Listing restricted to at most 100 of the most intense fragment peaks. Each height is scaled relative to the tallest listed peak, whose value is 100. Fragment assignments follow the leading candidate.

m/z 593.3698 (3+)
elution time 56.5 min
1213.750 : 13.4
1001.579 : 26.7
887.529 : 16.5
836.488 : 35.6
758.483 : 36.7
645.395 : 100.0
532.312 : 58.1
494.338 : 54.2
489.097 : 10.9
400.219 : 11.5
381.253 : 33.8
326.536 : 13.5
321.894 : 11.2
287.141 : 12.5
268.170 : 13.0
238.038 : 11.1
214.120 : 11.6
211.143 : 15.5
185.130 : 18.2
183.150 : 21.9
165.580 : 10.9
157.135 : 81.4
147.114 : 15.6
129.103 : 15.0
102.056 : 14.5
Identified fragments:
102.056 → Imm-E
129.103 → y1-H2O
147.114 → y1
157.135 → a2
185.130 → b2
214.120 → int VN
268.170 → int PIG
381.253 → int IPIG
494.338 → int PIGLI
532.312 → y5
645.395 → y6
758.483 → y7
887.529 → y8
1001.579 → y9
Peptide call: AIPIGLIVNELLTNAVK, fairly confident, 90%
Mods: none; Molecular formula: C82H144N20O23; Precursor mass error: +9.1 ppm; Intensity explained: 75%; Source protein: histidine kinase (C3Y92_11845, A0A4P6HMM2); Protein positions: 578-594; Observed mass: 1777.088 Da; Order taken from the database: A1-I2, P3-V8, T13-V16

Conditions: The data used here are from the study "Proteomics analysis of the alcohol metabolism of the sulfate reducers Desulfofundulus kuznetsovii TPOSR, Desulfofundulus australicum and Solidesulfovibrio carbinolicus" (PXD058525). Sample details: material: cells; genotype: wild type; treatment: electron donor: methanol; dose: 20 mM; medium: sulfate basal medium with cobalt and vitamin B12; time: mid-exponential phase. Proteolysis: trypsin. Run on Orbitrap Exploris 480, fragmented with HCD.